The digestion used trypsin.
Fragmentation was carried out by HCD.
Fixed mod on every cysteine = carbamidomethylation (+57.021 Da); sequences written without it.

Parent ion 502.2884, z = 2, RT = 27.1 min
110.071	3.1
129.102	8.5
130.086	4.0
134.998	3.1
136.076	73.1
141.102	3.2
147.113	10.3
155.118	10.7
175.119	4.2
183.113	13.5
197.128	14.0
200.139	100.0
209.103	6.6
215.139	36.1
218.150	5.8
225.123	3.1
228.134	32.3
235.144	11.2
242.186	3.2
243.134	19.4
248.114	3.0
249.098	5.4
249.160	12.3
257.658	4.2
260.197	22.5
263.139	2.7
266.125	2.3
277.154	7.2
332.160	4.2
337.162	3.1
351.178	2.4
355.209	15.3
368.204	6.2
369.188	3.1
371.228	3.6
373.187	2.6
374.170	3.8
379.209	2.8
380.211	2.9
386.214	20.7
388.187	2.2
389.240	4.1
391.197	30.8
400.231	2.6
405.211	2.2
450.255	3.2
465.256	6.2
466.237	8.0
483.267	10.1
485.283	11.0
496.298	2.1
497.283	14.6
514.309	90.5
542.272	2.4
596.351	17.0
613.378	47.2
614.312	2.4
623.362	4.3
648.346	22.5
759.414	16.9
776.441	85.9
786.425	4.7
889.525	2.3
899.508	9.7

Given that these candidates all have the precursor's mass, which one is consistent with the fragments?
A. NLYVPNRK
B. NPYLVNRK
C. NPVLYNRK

Candidate A. A count of matched b and y ions gives 8 for A, 2 for B and 2 for C.

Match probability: 0.99
Peak assignments: y1-H2O = 129.102, y1-NH3 = 130.086, imm. Y = 136.076, y1 = 147.113, int VP = 197.128, a2 = 200.139, b2 = 228.134, int YV-CO = 235.144, int LY-CO = 249.160, y4++ = 257.658, int YV = 263.139, int LY = 277.154, int PNR = 368.204, b3-H2O = 373.187, b3-NH3 = 374.170, y6-NH3++ = 380.211, b3 = 391.197, y3-NH3 = 400.231, y4-H2O = 496.298, y4-NH3 = 497.283, y4 = 514.309, y5-NH3 = 596.351, y5 = 613.378, y6-NH3 = 759.414, y6 = 776.441, y7 = 889.525